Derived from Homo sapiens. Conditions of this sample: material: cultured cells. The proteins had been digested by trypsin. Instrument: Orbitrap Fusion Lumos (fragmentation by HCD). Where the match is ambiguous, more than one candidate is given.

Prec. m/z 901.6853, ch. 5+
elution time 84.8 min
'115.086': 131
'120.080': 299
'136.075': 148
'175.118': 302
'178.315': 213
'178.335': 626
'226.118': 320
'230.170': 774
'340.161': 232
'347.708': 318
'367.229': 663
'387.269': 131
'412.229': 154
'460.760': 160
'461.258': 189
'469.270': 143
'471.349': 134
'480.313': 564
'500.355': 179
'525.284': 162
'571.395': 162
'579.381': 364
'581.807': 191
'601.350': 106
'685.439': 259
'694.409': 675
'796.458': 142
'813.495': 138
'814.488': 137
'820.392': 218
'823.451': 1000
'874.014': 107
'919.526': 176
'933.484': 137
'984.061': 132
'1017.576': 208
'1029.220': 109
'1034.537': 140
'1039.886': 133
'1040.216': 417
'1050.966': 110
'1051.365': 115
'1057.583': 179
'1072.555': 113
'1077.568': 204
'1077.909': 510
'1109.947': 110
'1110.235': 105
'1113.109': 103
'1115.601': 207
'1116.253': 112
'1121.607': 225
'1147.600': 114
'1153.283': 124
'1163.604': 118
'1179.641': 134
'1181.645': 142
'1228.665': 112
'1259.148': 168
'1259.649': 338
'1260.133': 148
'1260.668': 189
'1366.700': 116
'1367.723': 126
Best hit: [TMT6plex]-HLVDEPQNLIK[TMT6plex]QNC[Carbamidomethyl]DQFEK[TMT6plex]LGEYGFQNALIVR isolated at M+1
Posterior probability: 0.35
Competing matches: [TMT6plex]-HLVDEPQN[Deamidated]LIK[TMT6plex]QNC[Carbamidomethyl]DQFEK[TMT6plex]LGEYGFQNALIVR 0.15; [TMT6plex]-HLVDEPQ[Deamidated]NLIK[TMT6plex]QNC[Carbamidomethyl]DQFEK[TMT6plex]LGEYGFQNALIVR 0.15; [TMT6plex]-HLVDEPQNLIK[TMT6plex]QNC[Carbamidomethyl]DQ[Deamidated]FEK[TMT6plex]LGEYGFQNALIVR 0.10; none of these 0.25
Identified fragments for the leading candidate:
120.080: immonium F
136.075: immonium Y
175.118: y1
226.118: int. PQ
230.170: tag ion
340.161: int. PQN
347.708: b4 2+
367.229: b1
387.269: y3
412.229: b5 2+
460.760: b6 2+
461.258: b6 2+ iso1
471.349: int. IK[TMT6plex]
480.313: b2
500.355: y4
571.395: y5
579.381: b3
581.807: b8 2+
685.439: y6
694.409: b4
813.495: y7
823.451: b5
1017.576: y9
1260.668: b17-H2O 2+
1366.700: y12